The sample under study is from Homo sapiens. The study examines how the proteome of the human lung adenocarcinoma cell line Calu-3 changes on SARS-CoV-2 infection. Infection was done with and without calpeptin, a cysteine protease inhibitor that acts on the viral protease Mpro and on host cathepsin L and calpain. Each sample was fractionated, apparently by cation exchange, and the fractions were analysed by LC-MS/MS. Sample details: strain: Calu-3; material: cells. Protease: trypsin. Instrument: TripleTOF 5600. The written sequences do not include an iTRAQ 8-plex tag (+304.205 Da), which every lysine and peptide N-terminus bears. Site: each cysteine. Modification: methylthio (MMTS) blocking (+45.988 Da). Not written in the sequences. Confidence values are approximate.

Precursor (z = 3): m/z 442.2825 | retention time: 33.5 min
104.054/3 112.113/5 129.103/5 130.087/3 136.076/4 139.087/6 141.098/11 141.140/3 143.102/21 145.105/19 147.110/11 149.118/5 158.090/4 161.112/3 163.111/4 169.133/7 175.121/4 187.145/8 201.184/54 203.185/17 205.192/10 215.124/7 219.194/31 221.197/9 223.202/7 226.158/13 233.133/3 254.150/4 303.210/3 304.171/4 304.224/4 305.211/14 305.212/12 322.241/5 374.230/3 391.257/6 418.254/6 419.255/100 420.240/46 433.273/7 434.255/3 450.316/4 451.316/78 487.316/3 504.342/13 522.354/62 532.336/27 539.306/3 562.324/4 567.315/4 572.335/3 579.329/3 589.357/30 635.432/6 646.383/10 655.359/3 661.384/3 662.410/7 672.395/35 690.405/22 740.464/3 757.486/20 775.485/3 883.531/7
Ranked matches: {"NLGTIAK": "99%"}
Chemical formula: C45[13C]14H105N15[15N]2O16; Monoisotopic mass: 1323.8336 Da; Bonds covered: 6 of 6
Interpreted peaks:
419.255 b1
451.316 y1
522.354 y2
672.395 b4-H2O
589.357 b3
532.336 b2
690.405 b4
305.211 whole tag
504.342 a2
662.410 a4
635.432 y3
391.257 a1
572.335 b3-NH3